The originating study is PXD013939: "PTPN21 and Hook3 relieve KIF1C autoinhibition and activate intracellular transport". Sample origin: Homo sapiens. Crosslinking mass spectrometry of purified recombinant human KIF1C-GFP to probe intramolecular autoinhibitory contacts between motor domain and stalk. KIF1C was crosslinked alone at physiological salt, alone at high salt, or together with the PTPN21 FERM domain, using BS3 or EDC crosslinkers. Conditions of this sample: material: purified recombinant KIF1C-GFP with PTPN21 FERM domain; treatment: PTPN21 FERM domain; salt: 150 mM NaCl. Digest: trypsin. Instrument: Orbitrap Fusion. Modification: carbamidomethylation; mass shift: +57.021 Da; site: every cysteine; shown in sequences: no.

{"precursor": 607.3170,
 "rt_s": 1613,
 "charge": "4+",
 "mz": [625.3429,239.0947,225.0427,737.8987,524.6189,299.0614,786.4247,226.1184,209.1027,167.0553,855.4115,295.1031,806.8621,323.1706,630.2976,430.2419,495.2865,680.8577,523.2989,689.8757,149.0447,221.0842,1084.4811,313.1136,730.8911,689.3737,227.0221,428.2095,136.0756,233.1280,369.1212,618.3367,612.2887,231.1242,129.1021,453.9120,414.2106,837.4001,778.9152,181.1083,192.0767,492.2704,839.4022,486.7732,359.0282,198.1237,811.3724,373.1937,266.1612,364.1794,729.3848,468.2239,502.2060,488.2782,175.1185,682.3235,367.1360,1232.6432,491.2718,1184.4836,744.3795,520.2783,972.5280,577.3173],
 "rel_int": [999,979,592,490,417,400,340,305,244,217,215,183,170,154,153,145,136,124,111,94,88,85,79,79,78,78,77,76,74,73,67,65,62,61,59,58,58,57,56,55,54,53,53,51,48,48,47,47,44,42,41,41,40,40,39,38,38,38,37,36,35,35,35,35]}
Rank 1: KHNSYPQPPQPYPAQR[+14.0157]PPGPR
ID confidence: 85%
Mods: methylation on R16
Elemental formula: C110H164N34O29
Theoretical neutral mass: 2425.2403 Da
Explained intensity: 49%
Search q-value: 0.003
Protein: Kinesin-like protein KIF1C (KIF1C, O43896)
Residues: 1057-1077
Species: Homo sapiens
Order taken from the database: K1-H2, N3-Y5, P11-Y12, P13-R16, P17-P20
Fragment ions:
136.08: imm. Y
175.12: y1
198.12: int(PQ-CO)
226.12: int(PQ)
266.16: b2
323.17: int(PQP)
364.18: b6++
428.21: b7++
468.22: b8-NH3++
486.77: y9-NH3++
492.27: y13+++
495.29: y9++
502.21: int(HNSY)
523.30: y5
524.62: y14+++
612.29: b5-H2O
625.34: y11++
630.30: b5
680.86: y12-NH3++
689.37: y12++
689.88: y12++ M+1
729.38: y13-NH3++
737.90: y13++
786.42: y14++
837.40: b7-H2O
855.41: b7
972.53: y9-NH3
1232.64: y11-NH3